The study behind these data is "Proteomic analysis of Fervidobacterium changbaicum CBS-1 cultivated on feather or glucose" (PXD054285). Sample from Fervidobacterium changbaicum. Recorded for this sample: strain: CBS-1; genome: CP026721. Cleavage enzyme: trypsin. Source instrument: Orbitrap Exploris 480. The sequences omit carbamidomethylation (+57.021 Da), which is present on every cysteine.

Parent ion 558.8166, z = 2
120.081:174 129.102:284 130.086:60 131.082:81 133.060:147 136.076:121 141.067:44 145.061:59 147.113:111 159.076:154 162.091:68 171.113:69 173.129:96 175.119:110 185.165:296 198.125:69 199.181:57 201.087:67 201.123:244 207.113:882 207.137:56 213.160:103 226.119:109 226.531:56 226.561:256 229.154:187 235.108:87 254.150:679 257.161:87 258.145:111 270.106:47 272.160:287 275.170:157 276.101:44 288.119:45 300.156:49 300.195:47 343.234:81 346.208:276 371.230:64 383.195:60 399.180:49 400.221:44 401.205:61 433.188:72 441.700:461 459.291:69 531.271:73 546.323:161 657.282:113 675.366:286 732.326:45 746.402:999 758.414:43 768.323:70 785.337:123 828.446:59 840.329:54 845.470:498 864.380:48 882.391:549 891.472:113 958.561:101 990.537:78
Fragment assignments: {"y7": 746.402, "b3-H2O": 254.150, "y8": 845.470, "internal LV-CO": 185.165, "b3": 272.160, "y6": 675.366, "y1-H2O": 129.102, "y3": 346.208, "internal SL": 201.123, "y5": 546.323, "y2": 275.170, "b2": 159.076, "y1": 147.113, "y2-NH3": 258.145, "internal LV": 213.160, "y9": 958.561, "internal SL-CO": 173.129, "y2-H2O": 257.161, "a4": 343.234, "a2": 131.082, "y4": 459.291, "internal VA": 171.113, "internal AE": 201.087, "b4": 371.230, "internal AESI": 401.205, "y1-NH3": 130.086, "y8-NH3": 828.446, "internal VAE": 300.156, "internal AES-H2O": 270.106, "internal AES": 288.119, "b2-H2O": 141.067, "internal SIAQ": 400.221}
Leading candidate: ASLVAESIAQK 99%
Elemental formula: C48H85N13O17
Precursor mass error: +0.0 ppm
Share of listed intensity explained: 56%
Bonds covered: 9 of 10
From protein: Small ribosomal subunit protein uS3 (rpsC, A0ABX5QRH3)
Residues: 113-123
Species: Fervidobacterium changbaicum
Measured neutral mass: 1115.619 Da
Termini: one end was not made by the enzyme
Order not fixed by the main ion series: A1-S2